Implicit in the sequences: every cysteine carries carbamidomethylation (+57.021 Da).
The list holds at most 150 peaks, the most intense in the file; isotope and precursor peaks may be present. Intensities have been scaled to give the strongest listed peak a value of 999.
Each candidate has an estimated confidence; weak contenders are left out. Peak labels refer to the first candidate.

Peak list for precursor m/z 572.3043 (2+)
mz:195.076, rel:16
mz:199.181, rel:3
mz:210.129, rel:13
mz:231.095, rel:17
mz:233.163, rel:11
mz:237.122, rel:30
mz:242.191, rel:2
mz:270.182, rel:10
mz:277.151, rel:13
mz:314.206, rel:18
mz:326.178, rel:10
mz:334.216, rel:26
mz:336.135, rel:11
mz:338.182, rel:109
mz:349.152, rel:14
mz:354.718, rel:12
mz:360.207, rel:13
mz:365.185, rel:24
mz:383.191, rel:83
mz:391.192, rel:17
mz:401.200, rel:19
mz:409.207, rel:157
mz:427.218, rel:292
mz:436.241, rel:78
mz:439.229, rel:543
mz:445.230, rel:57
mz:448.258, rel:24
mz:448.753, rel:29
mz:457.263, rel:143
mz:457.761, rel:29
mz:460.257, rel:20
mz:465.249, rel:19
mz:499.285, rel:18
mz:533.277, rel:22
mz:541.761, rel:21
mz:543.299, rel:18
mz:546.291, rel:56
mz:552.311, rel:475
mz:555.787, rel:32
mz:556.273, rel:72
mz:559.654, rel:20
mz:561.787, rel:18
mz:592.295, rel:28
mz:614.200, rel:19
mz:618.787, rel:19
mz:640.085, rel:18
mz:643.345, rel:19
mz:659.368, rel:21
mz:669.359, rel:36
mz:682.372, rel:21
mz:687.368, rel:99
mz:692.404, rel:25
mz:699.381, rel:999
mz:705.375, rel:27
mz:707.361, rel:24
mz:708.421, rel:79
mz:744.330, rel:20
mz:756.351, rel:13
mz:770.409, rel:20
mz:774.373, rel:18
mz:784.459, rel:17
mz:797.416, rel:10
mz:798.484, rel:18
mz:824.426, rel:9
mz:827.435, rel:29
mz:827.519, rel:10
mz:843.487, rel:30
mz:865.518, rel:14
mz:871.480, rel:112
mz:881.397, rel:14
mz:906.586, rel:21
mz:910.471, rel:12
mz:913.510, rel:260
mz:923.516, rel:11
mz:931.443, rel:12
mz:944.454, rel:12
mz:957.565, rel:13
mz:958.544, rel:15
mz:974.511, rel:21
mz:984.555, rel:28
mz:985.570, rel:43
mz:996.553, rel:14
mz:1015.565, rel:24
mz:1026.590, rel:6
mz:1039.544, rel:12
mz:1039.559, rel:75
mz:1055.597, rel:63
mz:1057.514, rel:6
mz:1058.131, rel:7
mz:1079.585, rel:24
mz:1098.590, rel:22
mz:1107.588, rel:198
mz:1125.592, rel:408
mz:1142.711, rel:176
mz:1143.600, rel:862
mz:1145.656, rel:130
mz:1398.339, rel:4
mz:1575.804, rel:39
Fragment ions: y2 338.182, y3 439.229, y4 552.311, y5 699.381, y6 913.510, y6++ 457.263, b2 231.095, b3 445.230, b4 592.295, b5 705.375, y6-H2O++ 448.258, y6-NH3++ 448.753, y7-H2O 996.553, b3-H2O 427.218, b5-H2O 687.368, precursor 1143.600, y6++ M+1 457.761
Peptide matches:
* ETK[+86.0368]FITYR, strong, 90%
PTMs: hydroxyisobutyrylation on K3 | Monoisotopic mass: 1142.5972 Da | Mass error: -2.7 ppm | Bonds covered: 5 of 7 | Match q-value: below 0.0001 | Protein match: Transcription elongation regulator 1 (Tcerg1, Q8CGF7) | Protein positions: 1027-1034 | Taxon: Mus musculus

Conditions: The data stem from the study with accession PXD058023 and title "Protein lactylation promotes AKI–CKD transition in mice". Taxonomy: Mus musculus. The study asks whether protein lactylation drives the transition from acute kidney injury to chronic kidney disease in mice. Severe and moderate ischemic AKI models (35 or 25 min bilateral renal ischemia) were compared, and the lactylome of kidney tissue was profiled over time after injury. Conditions of this sample: material: kidney. Proteolysis: trypsin. Run on timsTOF Pro. Processing: isotope clusters collapsed and converted to charge 1; other peaks left as measured.